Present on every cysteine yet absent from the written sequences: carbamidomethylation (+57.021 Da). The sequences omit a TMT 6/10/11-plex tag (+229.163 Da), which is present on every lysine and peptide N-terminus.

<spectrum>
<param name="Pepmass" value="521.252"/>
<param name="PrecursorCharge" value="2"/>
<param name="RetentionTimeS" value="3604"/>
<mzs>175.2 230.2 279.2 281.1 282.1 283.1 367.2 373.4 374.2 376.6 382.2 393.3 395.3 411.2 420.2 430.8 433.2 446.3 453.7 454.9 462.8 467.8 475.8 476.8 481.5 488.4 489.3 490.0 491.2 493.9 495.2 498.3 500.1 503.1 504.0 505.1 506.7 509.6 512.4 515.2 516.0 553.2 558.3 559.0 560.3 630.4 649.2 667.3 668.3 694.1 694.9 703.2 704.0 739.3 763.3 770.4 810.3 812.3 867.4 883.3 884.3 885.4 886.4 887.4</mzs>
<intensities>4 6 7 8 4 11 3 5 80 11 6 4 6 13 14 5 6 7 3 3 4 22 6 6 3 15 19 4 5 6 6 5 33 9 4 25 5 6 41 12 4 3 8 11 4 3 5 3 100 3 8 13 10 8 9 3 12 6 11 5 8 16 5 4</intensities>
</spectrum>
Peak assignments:
y1 +R	175.2
y4 +AAG	374.2
y5 +D	489.3
y6 +C	649.2
b1 +Y	393.3
b2 +C	553.2
b3 +D	668.3
b4 +A	739.3
b5 +A	810.3
b6 +G	867.4
parent-H2O²⁺	512.4
Best candidate: YCDAAGR
Match confidence: 99%
Chemical formula: C40[13C]4H69N12[15N]O14S
Monoisotopic mass: 1040.4912 Da
Explained intensity: 41%
Backbone bonds with an ion: 6 of 6
Organism: Rattus norvegicus

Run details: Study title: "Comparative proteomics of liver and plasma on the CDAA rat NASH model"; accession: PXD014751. The sample analysed here came from Rattus norvegicus. Recorded for this sample: strain: Han Wistar (RjHan:WI); time: 12 weeks on diet; diet: CDAA and CSAA animals mixed in one TMT plex. The protease here was trypsin. Acquisition: CID on Orbitrap Fusion Lumos. Fragments were measured at unit resolution, so match them within 0.5 m/z.